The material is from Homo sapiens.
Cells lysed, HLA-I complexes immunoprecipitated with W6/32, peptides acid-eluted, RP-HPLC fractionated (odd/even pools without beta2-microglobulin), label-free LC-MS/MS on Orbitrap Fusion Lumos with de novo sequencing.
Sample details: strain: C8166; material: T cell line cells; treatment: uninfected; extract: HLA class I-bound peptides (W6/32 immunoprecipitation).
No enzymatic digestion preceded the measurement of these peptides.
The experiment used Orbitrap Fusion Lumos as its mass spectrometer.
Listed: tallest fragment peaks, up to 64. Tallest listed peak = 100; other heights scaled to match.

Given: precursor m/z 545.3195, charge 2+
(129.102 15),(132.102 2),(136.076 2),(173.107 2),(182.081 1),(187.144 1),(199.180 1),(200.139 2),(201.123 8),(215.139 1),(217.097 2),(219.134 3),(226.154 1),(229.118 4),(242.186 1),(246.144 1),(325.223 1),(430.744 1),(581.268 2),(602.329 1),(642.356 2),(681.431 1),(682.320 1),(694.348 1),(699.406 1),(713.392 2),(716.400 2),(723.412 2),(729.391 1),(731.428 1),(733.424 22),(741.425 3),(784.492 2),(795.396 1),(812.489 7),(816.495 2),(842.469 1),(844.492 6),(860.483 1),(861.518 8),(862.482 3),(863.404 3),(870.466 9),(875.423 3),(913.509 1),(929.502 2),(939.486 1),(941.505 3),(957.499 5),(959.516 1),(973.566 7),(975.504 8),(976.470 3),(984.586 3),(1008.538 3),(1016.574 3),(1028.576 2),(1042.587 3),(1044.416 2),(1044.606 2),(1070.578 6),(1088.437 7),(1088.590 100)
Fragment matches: 132.102: y1; 246.144: y2; 733.424: y6; 861.518: y7; 229.118: b2; 681.431: b6; 844.492: b7; 716.400: y6-NH3; 941.505: b8-NH3; 201.123: a2; 816.495: a7; 325.223: internal-PKV; 602.329: internal-PKVYN; 136.076: immonium Y
Plausible peptides:
#1 DLKPKVYNL | 0.95
PTMs: none
Formula: C51H84N12O14
Calculated monoisotopic mass: 1088.6230 Da
Mass error: +1.3 ppm
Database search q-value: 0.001
From protein: Inhibitor of nuclear factor kappa-B kinase-interacting protein (IKBIP, Q70UQ0)
Protein positions: 279-287
Measured neutral mass: 1088.624 Da
Order not shown by the fragments: D1-L2, P4-V6